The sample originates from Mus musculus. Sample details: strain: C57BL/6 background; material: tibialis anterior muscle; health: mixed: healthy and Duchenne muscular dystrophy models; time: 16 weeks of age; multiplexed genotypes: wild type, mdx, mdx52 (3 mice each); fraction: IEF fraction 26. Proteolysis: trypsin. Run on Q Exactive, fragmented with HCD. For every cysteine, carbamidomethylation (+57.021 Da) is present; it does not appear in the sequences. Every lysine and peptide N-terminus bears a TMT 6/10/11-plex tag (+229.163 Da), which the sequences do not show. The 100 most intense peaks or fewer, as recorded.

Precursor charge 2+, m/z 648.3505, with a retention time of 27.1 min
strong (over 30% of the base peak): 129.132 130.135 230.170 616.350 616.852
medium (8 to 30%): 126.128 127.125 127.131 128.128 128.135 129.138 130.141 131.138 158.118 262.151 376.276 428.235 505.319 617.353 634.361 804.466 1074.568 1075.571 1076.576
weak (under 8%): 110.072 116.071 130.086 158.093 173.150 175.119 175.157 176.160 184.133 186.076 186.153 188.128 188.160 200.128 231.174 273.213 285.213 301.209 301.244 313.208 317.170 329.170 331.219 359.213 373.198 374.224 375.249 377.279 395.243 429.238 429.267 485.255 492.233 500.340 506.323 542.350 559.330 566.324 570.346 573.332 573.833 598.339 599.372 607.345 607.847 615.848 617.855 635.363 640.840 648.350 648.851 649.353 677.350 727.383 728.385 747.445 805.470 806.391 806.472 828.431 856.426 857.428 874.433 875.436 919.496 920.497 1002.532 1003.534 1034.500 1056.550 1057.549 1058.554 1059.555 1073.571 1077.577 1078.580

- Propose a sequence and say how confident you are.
  M[+15.9949]DGIEEK (0.99)

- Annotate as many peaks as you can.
    126.128 reporter
  127.125 reporter
  127.131 reporter
  128.128 reporter
  128.135 reporter
  129.132 reporter
  129.138 reporter
  130.135 reporter
  130.141 reporter
  131.138 reporter
  230.170 cleaved tag
  231.174 cleaved tag 13C
  374.224 y4 2+
  376.276 y1
  377.279 y1 13C
  428.235 b2-CH4SO
  429.238 b2-CH4SO 13C
  485.255 b3-CH4SO
  492.233 b2
  505.319 y2
  506.323 y2 13C
  598.339 b4-CH4SO
  616.350 y3-H2O
  617.353 y3-H2O 13C
  634.361 y3
  635.363 y3 13C
  648.350 parent 2+
  648.851 parent 2+ 13C
  649.353 parent 2+ 13C2
  727.383 b5-CH4SO
  728.385 b5-CH4SO 13C
  747.445 y4
  804.466 y5
  805.470 y5 13C
  806.472 y5 13C2
  856.426 b6-CH4SO
  857.428 b6-CH4SO 13C
  919.496 y6
  920.497 y6 13C

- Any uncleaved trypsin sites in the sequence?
  Zero missed sites.

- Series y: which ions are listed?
  y1, y2, y3, y4, y5 and y6.

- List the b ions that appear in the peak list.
  b2.

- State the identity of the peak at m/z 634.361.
  m/z 634.361 corresponds to y3, i.e. the last 3 residues (EEK), charge 1+.